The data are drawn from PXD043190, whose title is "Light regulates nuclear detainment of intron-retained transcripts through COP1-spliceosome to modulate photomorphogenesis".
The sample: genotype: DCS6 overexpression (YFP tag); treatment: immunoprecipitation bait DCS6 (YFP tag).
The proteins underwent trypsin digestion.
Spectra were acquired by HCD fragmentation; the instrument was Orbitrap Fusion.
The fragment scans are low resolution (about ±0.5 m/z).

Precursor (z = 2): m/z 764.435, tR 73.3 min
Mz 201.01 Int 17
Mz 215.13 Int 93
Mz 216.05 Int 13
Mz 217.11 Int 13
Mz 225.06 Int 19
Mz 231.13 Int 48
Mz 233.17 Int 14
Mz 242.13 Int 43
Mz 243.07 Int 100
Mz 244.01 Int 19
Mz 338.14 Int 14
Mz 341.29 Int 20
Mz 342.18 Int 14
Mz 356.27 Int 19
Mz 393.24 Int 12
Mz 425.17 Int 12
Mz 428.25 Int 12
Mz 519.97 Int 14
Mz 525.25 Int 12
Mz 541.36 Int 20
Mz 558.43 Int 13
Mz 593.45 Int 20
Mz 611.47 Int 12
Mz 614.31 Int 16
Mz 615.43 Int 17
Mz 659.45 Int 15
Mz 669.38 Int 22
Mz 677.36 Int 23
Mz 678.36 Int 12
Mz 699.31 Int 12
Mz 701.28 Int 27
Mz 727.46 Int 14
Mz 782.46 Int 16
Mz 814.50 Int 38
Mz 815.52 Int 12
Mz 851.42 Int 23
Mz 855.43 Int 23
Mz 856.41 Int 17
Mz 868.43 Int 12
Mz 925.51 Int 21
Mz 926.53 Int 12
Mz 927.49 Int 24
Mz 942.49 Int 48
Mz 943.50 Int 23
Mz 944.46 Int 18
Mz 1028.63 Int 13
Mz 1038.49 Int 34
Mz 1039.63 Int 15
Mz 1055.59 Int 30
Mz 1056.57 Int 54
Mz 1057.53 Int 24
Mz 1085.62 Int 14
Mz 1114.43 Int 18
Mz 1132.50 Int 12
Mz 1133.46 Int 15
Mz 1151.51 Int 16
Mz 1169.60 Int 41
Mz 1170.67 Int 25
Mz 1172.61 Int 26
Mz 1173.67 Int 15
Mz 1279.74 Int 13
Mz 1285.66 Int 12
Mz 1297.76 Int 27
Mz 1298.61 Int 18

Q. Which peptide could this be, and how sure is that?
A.
* ELLSGEKEGLLQLV 0.99

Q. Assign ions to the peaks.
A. 231.13 (y2); 1028.63 (y9); 1085.62 (y10); 1172.61 (y11); 1285.66 (y12); 243.07 (b2); 356.27 (b3); 1056.57 (b10); 1169.60 (b11); 1297.76 (b12); 225.06 (b2-18); 338.14 (b3-18); 425.17 (b4-18); 868.43 (b8-18); 925.51 (b9-18); 1038.49 (b10-18); 1151.51 (b11-18); 1279.74 (b12-18); 215.13 (a2); 926.53 (b9-18+i); 1039.63 (b10-18+i); 1057.53 (b10+i); 1170.67 (b11+i); 1173.67 (y11+i); 1298.61 (b12+i)

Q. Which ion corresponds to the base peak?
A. The peak at m/z 243.07 comes from b2, that is, the first 2 residues (EL), charge 1+.

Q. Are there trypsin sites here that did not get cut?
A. 1 missed, following K7.

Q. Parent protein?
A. L-ascorbate peroxidase 1, cytosolic (APX1, Q05431), residues 193 to 206 (shared; other genes: 1).

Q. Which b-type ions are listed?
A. b2, b3, b10, b11 and b12.